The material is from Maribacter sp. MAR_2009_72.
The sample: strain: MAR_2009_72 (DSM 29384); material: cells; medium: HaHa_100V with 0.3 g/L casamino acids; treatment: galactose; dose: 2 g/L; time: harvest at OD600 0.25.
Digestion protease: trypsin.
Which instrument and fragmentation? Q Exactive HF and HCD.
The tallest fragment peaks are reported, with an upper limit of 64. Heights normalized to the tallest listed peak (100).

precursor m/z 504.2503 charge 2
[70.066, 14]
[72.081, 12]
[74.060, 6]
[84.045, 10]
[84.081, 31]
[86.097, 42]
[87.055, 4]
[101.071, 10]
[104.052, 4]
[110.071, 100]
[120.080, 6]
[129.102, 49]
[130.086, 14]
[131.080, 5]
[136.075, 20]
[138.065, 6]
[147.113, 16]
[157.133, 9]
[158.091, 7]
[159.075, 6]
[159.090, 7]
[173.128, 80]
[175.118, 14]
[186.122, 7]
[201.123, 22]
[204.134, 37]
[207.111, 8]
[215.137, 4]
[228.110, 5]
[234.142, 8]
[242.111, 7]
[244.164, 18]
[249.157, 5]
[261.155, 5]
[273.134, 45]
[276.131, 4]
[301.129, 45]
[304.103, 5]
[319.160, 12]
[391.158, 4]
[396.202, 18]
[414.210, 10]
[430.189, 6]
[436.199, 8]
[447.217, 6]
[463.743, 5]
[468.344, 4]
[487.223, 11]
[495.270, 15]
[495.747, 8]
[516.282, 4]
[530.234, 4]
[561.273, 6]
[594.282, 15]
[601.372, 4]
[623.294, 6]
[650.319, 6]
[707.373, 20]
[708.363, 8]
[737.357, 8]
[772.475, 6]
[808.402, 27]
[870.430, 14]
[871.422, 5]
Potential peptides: {"HYIFQDGK": 0.99}
Modified residues: none
Chemical formula: C47H66N12O13
Calculated monoisotopic mass: 1006.4872 Da
Intensity explained: 59%
Bonds covered: 7 of 7
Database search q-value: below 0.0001
Residues whose order the peaks leave open: none
Interpreted peaks: imm H 110.071, y_1-H2O 129.102, a_2 273.134, b_2 301.129, imm L/I 86.097, y_2 204.134, imm K-NH3 84.081, imm Y 136.075, y_6 707.373, b_3-H2O 396.202, y_1 147.113, y_5 594.282, y_1-NH3 130.086, y_7 870.430, y_3 319.160, imm Q 101.071, b_3 414.210, imm Q-NH3 84.045, prec-NH3++ 495.747, y_2-H2O 186.122, y_4-NH3 430.189, y_4 447.217, b_4 561.273, imm F 120.080, int. FQD 391.158, int. FQ 276.131